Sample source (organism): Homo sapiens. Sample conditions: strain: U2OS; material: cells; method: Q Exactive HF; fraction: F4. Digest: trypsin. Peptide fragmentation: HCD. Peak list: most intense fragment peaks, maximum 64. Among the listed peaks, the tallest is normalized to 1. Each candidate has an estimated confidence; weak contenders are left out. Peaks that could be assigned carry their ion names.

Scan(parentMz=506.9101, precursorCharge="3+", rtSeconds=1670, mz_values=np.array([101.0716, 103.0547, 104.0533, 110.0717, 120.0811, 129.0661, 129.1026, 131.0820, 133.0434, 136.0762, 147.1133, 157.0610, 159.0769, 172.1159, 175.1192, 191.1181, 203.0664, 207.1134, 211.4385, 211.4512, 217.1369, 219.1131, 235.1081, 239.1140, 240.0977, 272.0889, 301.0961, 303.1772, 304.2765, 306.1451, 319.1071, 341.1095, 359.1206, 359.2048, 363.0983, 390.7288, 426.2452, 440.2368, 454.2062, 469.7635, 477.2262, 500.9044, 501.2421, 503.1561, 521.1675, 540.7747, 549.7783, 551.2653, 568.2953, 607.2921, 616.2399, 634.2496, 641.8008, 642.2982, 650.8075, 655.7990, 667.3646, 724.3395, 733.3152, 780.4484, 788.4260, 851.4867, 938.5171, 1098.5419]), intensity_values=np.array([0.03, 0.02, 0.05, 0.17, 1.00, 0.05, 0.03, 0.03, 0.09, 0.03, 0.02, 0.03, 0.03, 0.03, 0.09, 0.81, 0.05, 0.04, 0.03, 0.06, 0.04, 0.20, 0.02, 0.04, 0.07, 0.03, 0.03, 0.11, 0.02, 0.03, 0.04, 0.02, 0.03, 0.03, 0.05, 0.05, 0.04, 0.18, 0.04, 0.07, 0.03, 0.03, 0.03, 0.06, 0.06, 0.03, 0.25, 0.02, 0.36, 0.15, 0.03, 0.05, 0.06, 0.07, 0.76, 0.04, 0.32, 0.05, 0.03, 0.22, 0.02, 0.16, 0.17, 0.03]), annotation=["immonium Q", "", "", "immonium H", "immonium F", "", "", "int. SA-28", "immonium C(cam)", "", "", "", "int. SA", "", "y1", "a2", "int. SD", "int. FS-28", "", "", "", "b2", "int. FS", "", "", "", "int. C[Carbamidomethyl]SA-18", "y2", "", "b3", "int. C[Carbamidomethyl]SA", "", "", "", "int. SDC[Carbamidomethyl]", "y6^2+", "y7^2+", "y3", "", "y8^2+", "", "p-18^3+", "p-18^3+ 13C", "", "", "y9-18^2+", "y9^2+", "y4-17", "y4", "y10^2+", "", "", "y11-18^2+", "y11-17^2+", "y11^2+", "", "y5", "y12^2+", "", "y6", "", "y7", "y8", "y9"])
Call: AFSDC[Carbamidomethyl]SALVQHQR
Confidence: firm
Molecular formula: C63H99N21O21S | Theoretical neutral mass: 1517.7045 Da | Explained intensity: 86% | Protein: Zinc finger protein 79 (ZNF79, Q15937) | Location: 285-297 | Taxon: Homo sapiens | Order not fixed by the main ion series: none